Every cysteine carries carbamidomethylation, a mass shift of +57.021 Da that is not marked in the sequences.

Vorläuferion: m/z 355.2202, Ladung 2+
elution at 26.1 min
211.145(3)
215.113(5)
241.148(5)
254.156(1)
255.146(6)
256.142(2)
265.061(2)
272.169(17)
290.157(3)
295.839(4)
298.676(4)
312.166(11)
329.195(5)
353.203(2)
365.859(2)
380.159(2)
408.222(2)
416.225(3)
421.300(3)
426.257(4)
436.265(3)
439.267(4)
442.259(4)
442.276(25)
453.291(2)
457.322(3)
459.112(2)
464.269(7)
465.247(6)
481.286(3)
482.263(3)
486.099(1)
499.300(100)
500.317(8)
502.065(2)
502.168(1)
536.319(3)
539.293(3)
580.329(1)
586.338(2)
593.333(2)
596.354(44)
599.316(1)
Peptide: LPGLGPR (0.99)
Molecular formula: C32H56N10O8 | Mass error: -3.4 ppm | Explained intensity: 68% | Bonds covered: 5 of 6 | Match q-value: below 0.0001 | From protein: Recombination protein RecR (recR, B8GYE0) | Location: 19-25 | Taxon: Caulobacter vibrioides
Assignments: b2 211.15, y2-NH3 255.15, y2 272.17, y6++ 298.68, y3-NH3 312.17, y3 329.20, y4 442.28, y5-NH3 482.26, y5 499.30, y6 596.35

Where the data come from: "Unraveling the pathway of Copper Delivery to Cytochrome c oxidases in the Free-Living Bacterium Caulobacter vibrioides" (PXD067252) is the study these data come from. The specimen is from Caulobacter vibrioides NA1000. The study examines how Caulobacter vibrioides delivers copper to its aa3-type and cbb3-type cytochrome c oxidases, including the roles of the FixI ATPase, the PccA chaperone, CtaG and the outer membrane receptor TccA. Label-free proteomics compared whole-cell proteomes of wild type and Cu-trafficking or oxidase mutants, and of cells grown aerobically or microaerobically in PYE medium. Digestion enzyme: trypsin. For these measurements the instrument was timsTOF Pro.